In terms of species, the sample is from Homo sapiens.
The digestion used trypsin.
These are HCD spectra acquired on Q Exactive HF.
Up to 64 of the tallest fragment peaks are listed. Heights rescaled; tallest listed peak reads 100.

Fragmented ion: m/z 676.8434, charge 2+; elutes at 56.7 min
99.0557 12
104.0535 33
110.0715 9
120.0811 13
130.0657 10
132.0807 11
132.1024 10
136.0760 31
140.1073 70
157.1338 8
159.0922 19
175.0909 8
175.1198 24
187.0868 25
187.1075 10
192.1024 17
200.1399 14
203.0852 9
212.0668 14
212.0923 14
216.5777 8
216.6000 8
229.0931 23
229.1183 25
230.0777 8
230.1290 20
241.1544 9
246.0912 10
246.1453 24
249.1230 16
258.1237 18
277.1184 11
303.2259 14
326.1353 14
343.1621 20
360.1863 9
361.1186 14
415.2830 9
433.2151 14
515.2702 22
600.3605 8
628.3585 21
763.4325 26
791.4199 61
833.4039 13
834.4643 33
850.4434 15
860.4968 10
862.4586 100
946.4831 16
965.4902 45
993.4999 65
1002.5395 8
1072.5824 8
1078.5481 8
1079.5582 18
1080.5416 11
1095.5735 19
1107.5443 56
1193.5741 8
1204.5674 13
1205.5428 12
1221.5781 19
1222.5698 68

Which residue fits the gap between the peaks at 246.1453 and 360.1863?
The gap is 114.0410, which matches asparagine (N), residue mass 114.0429.

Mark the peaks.
y1 (132.1024); y2 (246.1453); y3 (360.1863); y9 (1095.5735); b2 (258.1237); b4 (515.2702); b5 (628.3585); b6 (791.4199); b7 (862.4586); b8 (993.4999); b9 (1107.5443); b10 (1221.5781); y2-NH3 (229.1183); y3-NH3 (343.1621); y9-NH3 (1078.5481); b10-NH3 (1204.5674); a2 (230.1290); a5 (600.3605); a7 (834.4643); AM-CO internal (175.0909); AM internal (203.0852); NN internal (229.0931); MN internal (246.0912); immonium M (104.0535); immonium Y (136.0760); immonium W (159.0922)

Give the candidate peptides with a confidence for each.
AWTRLYAMNNI (prob. 0.99)

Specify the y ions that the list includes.
y1, y2, y3 and y9.

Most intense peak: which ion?
The peak at m/z 862.4586 is b7: the first 7 residues (AWTRLYA), charge 1+.

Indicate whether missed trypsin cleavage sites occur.
The chain stayed uncut after R4, which makes 1.